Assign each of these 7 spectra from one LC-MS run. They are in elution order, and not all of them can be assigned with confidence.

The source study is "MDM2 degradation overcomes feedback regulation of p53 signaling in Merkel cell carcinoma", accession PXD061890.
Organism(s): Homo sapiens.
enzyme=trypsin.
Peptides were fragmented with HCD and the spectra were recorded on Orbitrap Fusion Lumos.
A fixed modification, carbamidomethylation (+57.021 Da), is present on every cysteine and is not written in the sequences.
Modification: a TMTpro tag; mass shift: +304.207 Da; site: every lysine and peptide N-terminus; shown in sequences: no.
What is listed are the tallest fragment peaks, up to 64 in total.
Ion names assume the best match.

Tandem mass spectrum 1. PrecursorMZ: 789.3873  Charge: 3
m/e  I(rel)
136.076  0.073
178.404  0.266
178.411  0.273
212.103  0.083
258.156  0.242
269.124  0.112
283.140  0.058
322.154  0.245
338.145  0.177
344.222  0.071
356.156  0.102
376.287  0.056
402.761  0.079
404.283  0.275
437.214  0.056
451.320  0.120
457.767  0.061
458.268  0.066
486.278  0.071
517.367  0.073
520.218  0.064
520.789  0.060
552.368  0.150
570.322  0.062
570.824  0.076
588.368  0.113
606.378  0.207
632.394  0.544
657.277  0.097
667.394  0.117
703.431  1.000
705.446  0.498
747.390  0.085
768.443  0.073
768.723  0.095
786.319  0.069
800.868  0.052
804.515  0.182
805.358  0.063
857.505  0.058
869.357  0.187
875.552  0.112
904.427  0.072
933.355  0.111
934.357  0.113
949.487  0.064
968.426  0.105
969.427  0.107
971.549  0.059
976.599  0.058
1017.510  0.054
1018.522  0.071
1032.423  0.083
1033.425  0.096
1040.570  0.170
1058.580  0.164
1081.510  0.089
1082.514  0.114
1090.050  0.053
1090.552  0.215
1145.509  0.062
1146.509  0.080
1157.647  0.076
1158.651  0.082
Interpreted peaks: y2 = 338.145; b1 = 404.283; b2 = 517.367; b3 = 632.394; b4 = 703.431; b6 = 857.505; b8 = 971.549; b9 = 1058.580; b10 = 1157.647; y7-CH4SO = 933.355; y8-CH4SO = 1032.423; y9-CH4SO = 1145.509; b9-H2O = 1040.570; a1 = 376.287; int. PGG = 212.103; int. PGGG = 269.124; int. APGG = 283.140; int. PGGGS = 356.156; y7-CH4SO M+1 = 934.357; y8-CH4SO M+1 = 1033.425; y9-CH4SO M+1 = 1146.509; b10 M+1 = 1158.651
Call: VLDAPGGGSVLVM[Oxidation]EHMDM[Dioxidation]R
Confidence: 55%
Also possible: VLDAPGGGSVLVMEHM[Oxidation]DM[Dioxidation]R - 35%; other - 10%
Localization is not certain.
From protein: Ketosamine-3-kinase (FN3KRP, Q9HA64)

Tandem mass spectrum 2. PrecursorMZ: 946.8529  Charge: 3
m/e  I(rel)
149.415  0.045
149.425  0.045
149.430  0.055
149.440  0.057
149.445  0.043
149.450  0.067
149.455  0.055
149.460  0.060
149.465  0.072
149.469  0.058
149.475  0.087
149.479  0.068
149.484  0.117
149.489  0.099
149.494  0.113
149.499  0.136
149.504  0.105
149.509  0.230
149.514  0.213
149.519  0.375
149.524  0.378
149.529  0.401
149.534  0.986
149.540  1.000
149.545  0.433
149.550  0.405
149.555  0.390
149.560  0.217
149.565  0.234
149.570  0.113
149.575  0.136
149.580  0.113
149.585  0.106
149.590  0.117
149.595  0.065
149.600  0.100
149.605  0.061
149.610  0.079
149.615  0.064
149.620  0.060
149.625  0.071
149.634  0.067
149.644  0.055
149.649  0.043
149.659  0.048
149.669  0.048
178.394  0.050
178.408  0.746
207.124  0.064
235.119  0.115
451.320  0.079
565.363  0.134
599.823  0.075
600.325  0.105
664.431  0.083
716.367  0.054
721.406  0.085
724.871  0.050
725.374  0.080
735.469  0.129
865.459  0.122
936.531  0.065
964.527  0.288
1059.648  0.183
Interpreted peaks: y1 = 451.320; y2 = 565.363; y3 = 664.431; y4 = 735.469; y7 = 1059.648; b4 = 721.406; b6 = 865.459; b7 = 964.527; b9^2 = 599.823; b11^2 = 724.871; a7 = 936.531; b9^2 M+1 = 600.325; b11^2 M+1 = 725.374
Call: TSLDSGVPHYSVTEPQVAVNK at M+2
Confidence: 90%
Theoretical neutral mass: 2835.5264 Da | Bonds covered: 10 of 20 | From protein: DBF4-type zinc finger-containing protein 2 (ZDBF2, Q9HCK1) | Order not shown by the fragments: T1-D4, S5-G6, P8-H9, Y10-S11, V12-E14, P15-V17

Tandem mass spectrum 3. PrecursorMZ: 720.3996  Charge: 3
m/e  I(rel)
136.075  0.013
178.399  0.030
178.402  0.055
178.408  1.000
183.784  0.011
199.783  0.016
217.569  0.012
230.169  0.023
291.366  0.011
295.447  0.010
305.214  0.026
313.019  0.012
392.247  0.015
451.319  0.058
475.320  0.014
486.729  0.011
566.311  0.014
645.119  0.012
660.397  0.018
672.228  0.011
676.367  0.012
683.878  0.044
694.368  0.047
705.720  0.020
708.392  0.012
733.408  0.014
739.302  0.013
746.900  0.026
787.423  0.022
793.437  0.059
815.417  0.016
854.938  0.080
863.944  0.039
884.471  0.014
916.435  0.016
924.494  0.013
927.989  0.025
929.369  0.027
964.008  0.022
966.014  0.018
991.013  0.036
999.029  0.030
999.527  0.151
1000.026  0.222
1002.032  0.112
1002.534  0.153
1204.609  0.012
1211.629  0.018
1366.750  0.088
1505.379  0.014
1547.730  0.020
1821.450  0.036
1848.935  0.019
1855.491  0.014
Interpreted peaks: y1 = 451.319; y9 = 1366.750; y9^2 = 683.878; y10^2 = 733.408; y13^2 = 884.471; b1 = 392.247; b3 = 566.311; b4 = 694.368; b5 = 793.437; whole tag = 305.214
Call: SSSQVPPILQETDK with a sodium ion in place of a proton (+21.982 Da); the site is not settled
Confidence: 40%
Also possible: other - 60%

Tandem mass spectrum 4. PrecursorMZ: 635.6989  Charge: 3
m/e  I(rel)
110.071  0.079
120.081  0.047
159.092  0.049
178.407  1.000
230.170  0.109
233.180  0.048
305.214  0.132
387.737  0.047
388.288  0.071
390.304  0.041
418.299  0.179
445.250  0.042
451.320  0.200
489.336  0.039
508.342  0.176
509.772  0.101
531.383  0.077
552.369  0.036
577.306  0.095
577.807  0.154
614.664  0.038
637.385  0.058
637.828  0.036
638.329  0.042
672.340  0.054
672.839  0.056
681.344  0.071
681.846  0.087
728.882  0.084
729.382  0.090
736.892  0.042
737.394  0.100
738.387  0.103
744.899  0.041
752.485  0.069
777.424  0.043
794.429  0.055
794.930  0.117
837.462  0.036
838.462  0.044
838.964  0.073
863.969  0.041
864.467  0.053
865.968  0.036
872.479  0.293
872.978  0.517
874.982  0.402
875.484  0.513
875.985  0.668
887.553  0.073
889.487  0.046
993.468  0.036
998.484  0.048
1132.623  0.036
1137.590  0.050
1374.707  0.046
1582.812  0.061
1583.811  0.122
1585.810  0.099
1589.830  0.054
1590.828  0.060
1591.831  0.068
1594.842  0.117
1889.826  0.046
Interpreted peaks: y1 = 451.320; y2 = 552.369; y4 = 752.485; y5 = 889.487; y5^2 = 445.250; y6^2 = 509.772; y9 = 1374.707; b1 = 418.299; b2 = 531.383; b5 = 887.553; a1 = 390.304; whole tag = 305.214
Call: IILQDEDVTTK, carrying a sodium ion in place of a proton (+21.982 Da) at an undetermined site
Confidence: 75%
Also possible: other - 25%

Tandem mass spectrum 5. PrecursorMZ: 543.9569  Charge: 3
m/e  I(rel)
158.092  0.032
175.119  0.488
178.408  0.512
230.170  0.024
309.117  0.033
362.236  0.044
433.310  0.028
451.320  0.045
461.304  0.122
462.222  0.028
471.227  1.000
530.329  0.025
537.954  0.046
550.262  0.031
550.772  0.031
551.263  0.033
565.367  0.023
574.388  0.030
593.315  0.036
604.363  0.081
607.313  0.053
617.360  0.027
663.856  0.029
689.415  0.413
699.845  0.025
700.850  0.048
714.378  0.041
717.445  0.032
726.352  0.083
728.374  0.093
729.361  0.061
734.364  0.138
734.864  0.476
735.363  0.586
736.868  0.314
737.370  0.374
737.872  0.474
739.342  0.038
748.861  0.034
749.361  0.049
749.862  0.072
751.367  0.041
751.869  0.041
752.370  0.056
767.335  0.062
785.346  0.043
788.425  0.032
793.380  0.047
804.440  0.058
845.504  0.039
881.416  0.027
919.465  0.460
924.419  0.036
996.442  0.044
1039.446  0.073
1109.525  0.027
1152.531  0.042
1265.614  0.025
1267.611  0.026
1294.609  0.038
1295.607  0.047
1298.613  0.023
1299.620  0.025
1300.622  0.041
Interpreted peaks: y1 = 175.119; y4 = 530.329; y5 = 617.360; y7 = 788.425; y8 = 919.465; b1 = 362.236; b2 = 461.304; b3 = 574.388; y1-NH3 = 158.092; y6-NH3 = 714.378; y9-NH3 = 1039.446; y10-NH3 = 1152.531; a2 = 433.310; parent-H2O^3 = 537.954
Call: GVIDMGNSLIER and a sodium ion in place of a proton (+21.982 Da), position not fixed by the fragments
Confidence: 90%
From protein: Spectrin alpha chain, non-erythrocytic 1 (SPTAN1, Q13813)

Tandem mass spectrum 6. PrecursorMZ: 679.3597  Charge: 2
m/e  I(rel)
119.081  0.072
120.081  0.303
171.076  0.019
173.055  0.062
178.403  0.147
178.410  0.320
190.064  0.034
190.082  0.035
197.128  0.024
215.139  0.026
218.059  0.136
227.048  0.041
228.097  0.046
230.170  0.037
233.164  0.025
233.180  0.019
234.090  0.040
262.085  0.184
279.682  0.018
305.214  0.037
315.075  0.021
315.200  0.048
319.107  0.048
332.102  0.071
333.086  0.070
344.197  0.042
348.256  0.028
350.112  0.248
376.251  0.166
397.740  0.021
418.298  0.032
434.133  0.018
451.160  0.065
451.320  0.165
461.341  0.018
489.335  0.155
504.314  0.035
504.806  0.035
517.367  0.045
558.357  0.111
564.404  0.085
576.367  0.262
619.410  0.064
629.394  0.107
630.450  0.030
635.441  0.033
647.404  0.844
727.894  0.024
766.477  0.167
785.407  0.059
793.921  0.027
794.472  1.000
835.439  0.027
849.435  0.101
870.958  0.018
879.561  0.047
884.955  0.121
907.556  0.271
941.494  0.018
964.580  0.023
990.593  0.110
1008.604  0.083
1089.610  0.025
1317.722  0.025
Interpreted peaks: y2 = 190.082; y3 = 350.112; y4 = 451.160; b1 = 376.251; b2 = 489.335; b3 = 576.367; b4 = 647.404; b5 = 794.472; b6 = 907.556; b7 = 1008.604; y2-NH3 = 173.055; y3-H2O = 332.102; y3-NH3 = 333.086; y4-NH3 = 434.133; b3-H2O = 558.357; b4-H2O = 629.394; b7-H2O = 990.593; a1 = 348.256; a2 = 461.341; a4 = 619.410; a5 = 766.477; a6 = 879.561; int. CG-CO = 190.064; int. LT-H2O = 197.128; int. LT = 215.139; int. CG = 218.059; int. TC-CO = 234.090; int. TC = 262.085; int. TCG = 319.107; imm F = 120.081; whole tag = 305.214
Call: ALSAFLTCGN
Confidence: 99%
Theoretical neutral mass: 1356.7032 Da | Bonds covered: 8 of 9 | From protein: Elongator complex protein 1 (ELP1, O95163) | Order not shown by the fragments: G9-N10

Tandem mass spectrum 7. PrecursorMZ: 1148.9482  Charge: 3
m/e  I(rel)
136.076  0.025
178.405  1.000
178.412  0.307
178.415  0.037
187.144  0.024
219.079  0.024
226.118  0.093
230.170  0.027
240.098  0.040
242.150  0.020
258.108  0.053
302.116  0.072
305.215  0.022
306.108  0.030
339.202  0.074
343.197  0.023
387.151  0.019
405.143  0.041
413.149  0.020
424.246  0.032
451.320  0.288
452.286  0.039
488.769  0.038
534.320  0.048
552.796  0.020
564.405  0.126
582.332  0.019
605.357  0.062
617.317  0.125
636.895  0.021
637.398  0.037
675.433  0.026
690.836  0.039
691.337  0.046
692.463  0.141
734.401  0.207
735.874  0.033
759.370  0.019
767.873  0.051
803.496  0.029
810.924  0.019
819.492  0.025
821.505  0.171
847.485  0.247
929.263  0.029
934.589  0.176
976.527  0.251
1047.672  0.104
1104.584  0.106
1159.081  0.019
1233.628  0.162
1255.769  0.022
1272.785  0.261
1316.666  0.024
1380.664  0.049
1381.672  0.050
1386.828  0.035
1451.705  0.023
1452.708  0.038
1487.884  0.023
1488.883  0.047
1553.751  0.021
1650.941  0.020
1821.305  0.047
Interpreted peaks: y1 = 451.320; y2 = 564.405; y3 = 692.463; y4 = 821.505; y5 = 934.589; y6 = 1047.672; y8 = 1272.785; y8^2 = 636.895; y9 = 1386.828; y10 = 1487.884; y11 = 1650.941; b2 = 534.320; b3 = 605.357; b4 = 734.401; b5 = 847.485; b6 = 976.527; b7 = 1104.584; b8 = 1233.628; b9 = 1380.664; b10 = 1451.705; y3-NH3 = 675.433; y4-H2O = 803.496; y8-NH3 = 1255.769; b9-CH4SO = 1316.666; a5 = 819.492; int. M[Oxidation]A = 219.079; int. PQ = 226.118; int. EQ-H2O = 240.098; int. LQ = 242.150; int. EQ = 258.108; int. PQL = 339.202; int. TLQ = 343.197; int. EQE = 387.151; int. QEM[Oxidation] = 405.143; int. PQLL = 452.286; imm Y = 136.076; whole tag = 305.215; y8^2 M+1 = 637.398; b9 M+1 = 1381.672; b10 M+1 = 1452.708; y10 M+1 = 1488.883
Call: TQAEIEQEM[Oxidation]ATLQYTNPQLLEQLK at M+1
Confidence: 99%
Theoretical neutral mass: 3442.8151 Da | Bonds covered: 19 of 23 | From protein: pre-mRNA 3' end processing protein WDR33 (WDR33, Q9C0J8) | Order not shown by the fragments: T1-Q2, T11-Q13, P17-Q18